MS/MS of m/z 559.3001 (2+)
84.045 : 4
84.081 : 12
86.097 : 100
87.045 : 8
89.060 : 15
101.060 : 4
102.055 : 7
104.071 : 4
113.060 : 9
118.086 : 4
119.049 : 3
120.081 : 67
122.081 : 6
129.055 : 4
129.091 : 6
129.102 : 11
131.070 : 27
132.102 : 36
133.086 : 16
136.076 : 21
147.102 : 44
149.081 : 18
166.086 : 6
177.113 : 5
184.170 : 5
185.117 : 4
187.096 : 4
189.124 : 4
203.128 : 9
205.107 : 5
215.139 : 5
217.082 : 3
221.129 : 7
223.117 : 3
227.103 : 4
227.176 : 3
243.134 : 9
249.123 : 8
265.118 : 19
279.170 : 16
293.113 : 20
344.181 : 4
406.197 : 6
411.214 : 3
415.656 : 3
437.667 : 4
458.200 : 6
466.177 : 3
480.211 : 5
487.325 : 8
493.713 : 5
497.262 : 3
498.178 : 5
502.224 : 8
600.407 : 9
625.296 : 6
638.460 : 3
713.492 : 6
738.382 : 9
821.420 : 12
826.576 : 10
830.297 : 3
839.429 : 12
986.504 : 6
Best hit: KEYFGITFI, probability 0.99
Chemical formula: C56H80N10O14
Theoretical neutral mass: 1116.5855 Da
Mass error: +0.1 ppm
Cleavages seen: 4 of 8
Source protein: FERM domain-containing protein 4B (FRMD4B, Q9Y2L6)
Residues: 97-105
Species: Homo sapiens
Measured neutral mass: 1116.586 Da
Ions assigned:
- y1+, 132.10
- y2+, 279.17
- b5+, 625.30
- b6+, 738.38
- b7+, 839.43
- b8+, 986.50
- b7-H2O+, 821.42
- b7-H2O++, 411.21
- internal IT, 215.14
- internal TF-CO, 221.13
- internal TF, 249.12
- Imm-E-H2O, 84.05
- Imm-K-NH3, 84.08
- Imm-L/I, 86.10
- Imm-E, 102.06
- Imm-F, 120.08
- Imm-Y, 136.08
Probably mixed in: YELLIKGLGL (2+), giving y2+ 189.12, b2+ 293.11, b3+ 406.20, y5+ 487.33, y6+ 600.41, y7+ 713.49, y8+ 826.58

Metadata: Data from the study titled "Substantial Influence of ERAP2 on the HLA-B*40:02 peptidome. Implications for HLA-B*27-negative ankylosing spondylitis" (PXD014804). The specimen is from Homo sapiens. Conditions of this sample: strain: HMy2.C1R transfected with HLA-B*40:02; material: B lymphoblastoid cells; extract: HLA class I-bound peptides (W6/32 immunoaffinity, acid elution). A protease was not used on the sample before the peptides were measured. Run on Q Exactive, fragmented with HCD.